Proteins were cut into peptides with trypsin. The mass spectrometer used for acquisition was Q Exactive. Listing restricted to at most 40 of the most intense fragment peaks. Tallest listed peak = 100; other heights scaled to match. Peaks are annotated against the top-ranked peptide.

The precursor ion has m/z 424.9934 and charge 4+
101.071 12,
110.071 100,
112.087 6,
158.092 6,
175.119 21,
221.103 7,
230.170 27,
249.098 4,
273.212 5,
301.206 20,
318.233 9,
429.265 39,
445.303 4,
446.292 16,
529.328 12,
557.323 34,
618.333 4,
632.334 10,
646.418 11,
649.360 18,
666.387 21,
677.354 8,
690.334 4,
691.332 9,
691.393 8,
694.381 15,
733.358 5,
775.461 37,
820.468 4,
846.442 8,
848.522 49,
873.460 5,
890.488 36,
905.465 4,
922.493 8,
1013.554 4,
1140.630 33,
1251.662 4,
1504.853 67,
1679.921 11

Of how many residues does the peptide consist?
10 amino acid residues.

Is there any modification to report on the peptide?
Yes. Present: a TMT 6/10/11-plex tag on the N-terminus and a TMT 6/10/11-plex tag on K9.

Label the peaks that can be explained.
imm. H 110.07; b2 429.27; y4 775.46; y5 890.49; b3 557.32; y7 1140.63; cleaved tag 230.17; a4 666.39; y1 175.12; b1 301.21; b4 694.38; imm. Q 101.07; a3 529.33; y3 646.42; b6 922.49; b4-NH3 677.35; imm. R-NH3 112.09; y1-NH3 158.09; y5-NH3 873.46; a1 273.21; y8-NH3 1251.66; b6-NH3 905.47

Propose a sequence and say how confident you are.
(+229.16)-AQQHLDENK(+229.16)R 0.99

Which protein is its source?
Uncharacterized protein (NEMVEDRAFT_v1g217091, A7ST50), residues 233 to 242 (shared; other genes: 3).